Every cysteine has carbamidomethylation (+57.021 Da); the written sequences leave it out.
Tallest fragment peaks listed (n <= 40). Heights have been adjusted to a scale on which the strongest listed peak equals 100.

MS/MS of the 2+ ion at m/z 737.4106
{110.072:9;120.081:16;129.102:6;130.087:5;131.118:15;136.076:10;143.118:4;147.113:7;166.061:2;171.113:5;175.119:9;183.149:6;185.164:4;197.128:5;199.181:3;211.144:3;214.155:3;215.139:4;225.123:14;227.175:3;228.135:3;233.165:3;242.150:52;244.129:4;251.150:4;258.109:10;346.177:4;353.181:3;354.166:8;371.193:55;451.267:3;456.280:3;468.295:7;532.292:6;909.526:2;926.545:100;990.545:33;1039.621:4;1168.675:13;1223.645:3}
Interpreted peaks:
* 175.119 = y1
* 532.292 = y4
* 990.545 = y8
* 242.150 = b2
* 371.193 = b3
* 468.295 = y4-CH4SO
* 926.545 = y8-CH4SO
* 1168.675 = y10-CH4SO
* 225.123 = b2-NH3
* 353.181 = b3-H2O
* 354.166 = b3-NH3
* 214.155 = a2
* 183.149 = int IP-CO
* 211.144 = int IP
* 258.109 = int QE
* 346.177 = int PTF
* 120.081 = imm F
Sequence: LQEIPTFLPIM(+15.99)R
Confidence: high
Modified residues: oxidation on M11
Calculated monoisotopic mass: 1472.8061 Da
Precursor error: +0.4 ppm
Explained intensity: 75%
Bond coverage: 5 of 11
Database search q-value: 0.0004
Neutral mass: 1472.807 Da
Order taken from the database: L1-Q2, P5-L8, P9-M11

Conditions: Species listed for the study: Spodoptera frugiperda and Trichoplusia ni. Peptides were produced with trypsin as the protease. Charge deconvolution was applied to those fragments whose charge was readable.